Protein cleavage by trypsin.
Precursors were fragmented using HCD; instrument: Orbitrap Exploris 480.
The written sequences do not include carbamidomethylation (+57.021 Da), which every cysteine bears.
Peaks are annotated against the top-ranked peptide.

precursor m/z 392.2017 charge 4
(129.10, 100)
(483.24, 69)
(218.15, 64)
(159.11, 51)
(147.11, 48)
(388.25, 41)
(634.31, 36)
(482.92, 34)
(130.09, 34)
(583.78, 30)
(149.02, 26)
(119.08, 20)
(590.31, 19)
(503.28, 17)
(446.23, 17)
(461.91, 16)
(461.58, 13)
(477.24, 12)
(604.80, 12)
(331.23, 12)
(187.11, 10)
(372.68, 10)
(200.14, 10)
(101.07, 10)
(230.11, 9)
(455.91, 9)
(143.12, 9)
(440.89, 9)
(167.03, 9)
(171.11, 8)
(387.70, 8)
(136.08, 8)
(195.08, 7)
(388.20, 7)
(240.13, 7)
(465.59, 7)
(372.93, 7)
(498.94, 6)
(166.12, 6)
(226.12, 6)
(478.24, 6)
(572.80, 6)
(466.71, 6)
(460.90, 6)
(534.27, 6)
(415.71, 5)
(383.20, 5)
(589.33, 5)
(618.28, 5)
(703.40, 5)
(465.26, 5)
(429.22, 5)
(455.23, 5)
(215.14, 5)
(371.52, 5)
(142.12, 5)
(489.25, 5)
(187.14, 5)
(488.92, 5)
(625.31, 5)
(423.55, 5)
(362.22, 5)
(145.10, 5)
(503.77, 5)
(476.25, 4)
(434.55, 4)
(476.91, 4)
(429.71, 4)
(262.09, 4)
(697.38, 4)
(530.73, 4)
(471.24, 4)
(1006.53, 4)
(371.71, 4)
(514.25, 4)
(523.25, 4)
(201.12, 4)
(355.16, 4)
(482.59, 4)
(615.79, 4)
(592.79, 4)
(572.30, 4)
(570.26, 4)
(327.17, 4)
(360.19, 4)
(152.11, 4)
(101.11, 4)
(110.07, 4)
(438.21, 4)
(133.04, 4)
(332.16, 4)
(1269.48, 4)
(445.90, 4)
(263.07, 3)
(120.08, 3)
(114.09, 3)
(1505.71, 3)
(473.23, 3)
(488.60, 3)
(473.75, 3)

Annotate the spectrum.
y1 +K = 147.11 | y2 +A = 218.15 | y3 +L = 331.23 | y3++ = 166.12 | y4 +G = 388.25 | y5 +N[Deamidated] = 503.28 | y6 +S = 590.31 | y7 +L = 703.40 | y11++ = 604.80 | y12+++ +K = 446.23 | y13+++ +Q = 488.92 | b2 +TQ = 230.11 | b4 +KD = 473.23 | b11++ = 618.28 | y1-H2O = 129.10 | y1-NH3 = 130.09 | y2-H2O = 200.14 | y2-NH3 = 201.12 | y6-H2O = 572.30 | y9-NH3++ = 465.26 | b4-H2O = 455.23 | b9-H2O++ = 523.25 | precursor-H2O++++ = 387.70 | Imm-Q = 101.07 | Imm-K = 101.11

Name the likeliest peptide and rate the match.
- TQKDM[Oxidation]DKLSN[Deamidated]GLAK	high